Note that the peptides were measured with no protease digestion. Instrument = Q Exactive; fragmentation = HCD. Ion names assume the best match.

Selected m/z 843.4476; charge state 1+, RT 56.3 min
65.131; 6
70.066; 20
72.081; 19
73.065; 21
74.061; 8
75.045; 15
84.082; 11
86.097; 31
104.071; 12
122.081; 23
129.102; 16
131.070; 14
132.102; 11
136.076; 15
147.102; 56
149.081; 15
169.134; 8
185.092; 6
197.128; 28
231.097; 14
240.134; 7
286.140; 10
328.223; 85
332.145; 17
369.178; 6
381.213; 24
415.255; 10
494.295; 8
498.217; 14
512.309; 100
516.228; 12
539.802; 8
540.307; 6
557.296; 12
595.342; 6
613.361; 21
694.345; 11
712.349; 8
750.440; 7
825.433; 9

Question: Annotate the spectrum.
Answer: 132.10 = y1; 328.22 = y3; 415.26 = y4; 512.31 = y5; 613.36 = y6; 231.10 = b2; 332.15 = b3; 516.23 = b5; 712.35 = b7; 494.30 = y5-H2O; 595.34 = y6-H2O; 498.22 = b5-H2O; 694.35 = b7-H2O; 74.06 = a1; 825.43 = precursor-H2O; 169.13 = internal PV-CO; 185.09 = internal PS; 197.13 = internal PV; 286.14 = internal TPS; 381.21 = internal PSPV; 70.07 = P immonium; 72.08 = V immonium; 86.10 = L/I immonium

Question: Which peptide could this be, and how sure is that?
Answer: TETPSPVL [99%]